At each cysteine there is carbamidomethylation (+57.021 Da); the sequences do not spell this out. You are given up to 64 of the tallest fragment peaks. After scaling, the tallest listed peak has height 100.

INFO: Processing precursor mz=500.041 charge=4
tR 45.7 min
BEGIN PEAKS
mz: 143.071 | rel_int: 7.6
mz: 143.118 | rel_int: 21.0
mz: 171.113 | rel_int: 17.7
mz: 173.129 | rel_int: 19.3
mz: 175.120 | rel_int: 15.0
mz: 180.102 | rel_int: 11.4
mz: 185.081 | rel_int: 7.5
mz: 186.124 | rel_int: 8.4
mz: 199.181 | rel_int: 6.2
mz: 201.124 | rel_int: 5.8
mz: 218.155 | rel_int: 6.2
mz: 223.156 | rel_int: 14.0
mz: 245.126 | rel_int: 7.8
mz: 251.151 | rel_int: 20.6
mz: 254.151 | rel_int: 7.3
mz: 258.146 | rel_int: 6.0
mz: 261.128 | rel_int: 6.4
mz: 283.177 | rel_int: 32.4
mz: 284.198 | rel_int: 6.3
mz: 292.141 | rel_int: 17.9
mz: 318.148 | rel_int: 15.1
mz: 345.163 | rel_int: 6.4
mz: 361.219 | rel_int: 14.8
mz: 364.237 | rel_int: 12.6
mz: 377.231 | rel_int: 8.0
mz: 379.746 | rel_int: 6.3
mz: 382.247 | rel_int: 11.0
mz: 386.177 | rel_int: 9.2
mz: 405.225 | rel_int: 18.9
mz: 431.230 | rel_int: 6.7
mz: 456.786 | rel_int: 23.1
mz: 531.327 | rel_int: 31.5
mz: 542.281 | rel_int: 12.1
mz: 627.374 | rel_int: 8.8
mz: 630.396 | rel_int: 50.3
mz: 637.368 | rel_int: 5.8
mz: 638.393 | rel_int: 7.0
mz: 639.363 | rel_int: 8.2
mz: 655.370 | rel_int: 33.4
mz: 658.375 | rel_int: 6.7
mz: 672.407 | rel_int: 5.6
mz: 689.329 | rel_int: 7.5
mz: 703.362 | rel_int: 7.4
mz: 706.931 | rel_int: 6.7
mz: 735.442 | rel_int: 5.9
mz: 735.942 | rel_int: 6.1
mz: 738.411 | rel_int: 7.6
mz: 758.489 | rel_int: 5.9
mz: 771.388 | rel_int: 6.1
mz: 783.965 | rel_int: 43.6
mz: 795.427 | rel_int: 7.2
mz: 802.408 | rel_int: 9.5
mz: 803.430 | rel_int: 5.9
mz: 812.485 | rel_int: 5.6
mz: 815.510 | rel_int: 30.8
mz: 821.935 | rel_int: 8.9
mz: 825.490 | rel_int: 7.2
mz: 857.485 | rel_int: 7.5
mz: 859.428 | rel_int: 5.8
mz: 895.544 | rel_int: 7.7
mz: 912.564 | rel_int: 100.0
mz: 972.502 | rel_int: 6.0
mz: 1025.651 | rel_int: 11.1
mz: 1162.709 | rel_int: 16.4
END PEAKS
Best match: IGIM[Oxidation]PGHIHLPGKVGIVSR
Posterior probability: 99%
Elemental formula: C90H153N27O22S
Monoisotopic mass: 1996.1404 Da
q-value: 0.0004
Fragment matches: a2 at 143.118 | b2 at 171.113 | y1 at 175.120 | internal GK at 186.124 | internal HI-CO at 223.156 | y2-NH3 at 245.126 | internal HI at 251.151 | internal IM[Oxidation] at 261.128 | internal PGK at 283.177 | b3 at 284.198 | internal PGH at 292.141 | internal GIM[Oxidation] at 318.148 | y3 at 361.219 | internal IHL at 364.237 | y7^2 at 379.746 | internal PGKV at 382.247 | internal PGHI at 405.225 | b4 at 431.230 | y9^2 at 456.786 | y5 at 531.327 | internal PGHIH at 542.281 | y6 at 630.396 | y12^2 at 638.393 | internal PGHIHL at 655.370 | y13^2 at 706.931 | y14^2 at 735.442 | y14^2 isotope at 735.942 | y7 at 758.489 | y15^2 at 783.965 | y8 at 815.510 | y16-CH4SO^2 at 825.490 | y16^2 at 857.485 | y9-NH3 at 895.544 | y9 at 912.564 | b9 at 972.502 | y10 at 1025.651 | y11 at 1162.709

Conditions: Protease: trypsin. For these measurements the instrument was Q Exactive HF and fragmentation was done by HCD.